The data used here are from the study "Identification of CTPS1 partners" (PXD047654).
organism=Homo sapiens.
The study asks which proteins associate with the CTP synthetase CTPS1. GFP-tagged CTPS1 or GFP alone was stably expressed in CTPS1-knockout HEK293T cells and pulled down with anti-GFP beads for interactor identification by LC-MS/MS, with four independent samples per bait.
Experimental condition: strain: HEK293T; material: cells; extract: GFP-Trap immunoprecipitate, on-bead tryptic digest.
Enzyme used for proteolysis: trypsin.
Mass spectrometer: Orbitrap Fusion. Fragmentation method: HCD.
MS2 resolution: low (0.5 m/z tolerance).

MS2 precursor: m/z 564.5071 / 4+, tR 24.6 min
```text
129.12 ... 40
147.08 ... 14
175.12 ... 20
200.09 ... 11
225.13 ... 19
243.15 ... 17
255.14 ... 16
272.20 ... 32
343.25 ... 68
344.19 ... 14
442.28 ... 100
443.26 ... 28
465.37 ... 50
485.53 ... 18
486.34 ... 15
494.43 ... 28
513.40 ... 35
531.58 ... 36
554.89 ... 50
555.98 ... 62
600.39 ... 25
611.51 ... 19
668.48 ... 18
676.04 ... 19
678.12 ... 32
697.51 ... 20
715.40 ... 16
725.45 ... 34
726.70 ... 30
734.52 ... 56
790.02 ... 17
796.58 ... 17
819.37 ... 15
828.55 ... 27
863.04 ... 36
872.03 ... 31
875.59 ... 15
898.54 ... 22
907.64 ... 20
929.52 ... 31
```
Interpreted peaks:
175.12 y1+ +R
272.20 y2+ +P
343.25 y3+ +A
442.28 y4+ +V
513.40 y5+ +A
600.39 y6+ +S
715.40 y7+ +D
697.51 b12++
465.37 b12+++
828.55 b14++ +FD
872.03 b15++ +S
907.64 b16++ +A
255.14 y2-NH3+
898.54 b16-H2O++
819.37 a8+ or b14-H2O++
443.26 y4+ isotope
First choice: KSKGESDDFHM[Oxidation]DFDSAVAPR
Confidence: very strong, 99%
Mods: oxidation on M11
Chemical formula: C95H143N27O35S
Calculated mass: 2253.9961 Da
Intensity explained: 45%
Protein: DNA topoisomerase 2-alpha (TOP2A, P11388)
Position in protein: 1490-1509
Species: Homo sapiens
Measured neutral mass: 2253.999 Da
Residues the ladder does not order: K1-D12